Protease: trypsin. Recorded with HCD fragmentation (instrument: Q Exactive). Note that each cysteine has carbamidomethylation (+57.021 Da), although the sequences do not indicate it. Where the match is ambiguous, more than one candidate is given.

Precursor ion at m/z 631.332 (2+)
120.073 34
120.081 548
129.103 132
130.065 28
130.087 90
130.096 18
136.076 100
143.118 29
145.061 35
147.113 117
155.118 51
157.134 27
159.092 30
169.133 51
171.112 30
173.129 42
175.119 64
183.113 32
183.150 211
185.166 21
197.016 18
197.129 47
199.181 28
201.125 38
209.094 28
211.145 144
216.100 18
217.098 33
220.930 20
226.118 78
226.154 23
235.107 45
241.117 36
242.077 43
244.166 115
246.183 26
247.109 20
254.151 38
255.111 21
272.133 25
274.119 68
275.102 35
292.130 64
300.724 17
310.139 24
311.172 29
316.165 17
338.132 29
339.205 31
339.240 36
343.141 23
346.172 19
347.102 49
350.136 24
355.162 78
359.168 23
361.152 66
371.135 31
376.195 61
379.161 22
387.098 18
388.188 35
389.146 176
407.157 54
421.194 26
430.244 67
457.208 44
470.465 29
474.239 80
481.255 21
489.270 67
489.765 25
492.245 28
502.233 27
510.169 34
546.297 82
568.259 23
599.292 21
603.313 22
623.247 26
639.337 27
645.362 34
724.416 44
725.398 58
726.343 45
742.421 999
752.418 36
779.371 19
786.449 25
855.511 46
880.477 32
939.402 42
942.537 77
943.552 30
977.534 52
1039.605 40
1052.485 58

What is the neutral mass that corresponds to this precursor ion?
The neutral mass is 1260.649 Da, from (m/z − 1.00728) × 2.

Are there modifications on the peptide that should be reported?
The answer is no.

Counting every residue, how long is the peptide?
Its length is 12 residues.

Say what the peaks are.
y1 +R: 175.119
y3 +SN: 376.195
y4 +I: 489.270
y5 +G: 546.297
y6 +V: 645.362
y7 +P: 742.421
y8 +I: 855.511
y9 +S: 942.537
b4: 407.157
y2-NH3: 272.133
y3-NH3: 359.168
y7-H2O: 724.416
y7-NH3: 725.398
b4-H2O: 389.146
b5-H2O: 502.233
b6-H2O: 599.292
a2: 145.061
a3: 292.130
a4: 379.161
GI-CO internal: 143.118
PV-CO internal: 169.133
GI internal: 171.112
SI-CO internal: 173.129
SI-H2O internal: 183.113
IP-CO internal: 183.150
PV internal: 197.129
SI internal: 201.125
IP internal: 211.145
FS-H2O internal: 217.098
FS internal: 235.107
PVG internal: 254.151
Imm-F: 120.081

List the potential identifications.
DGFSIPVGISNR
Posterior probability: 0.99

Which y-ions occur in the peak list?
y1, y3, y4, y5, y6, y7, y8 and y9.

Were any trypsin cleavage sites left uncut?
Zero.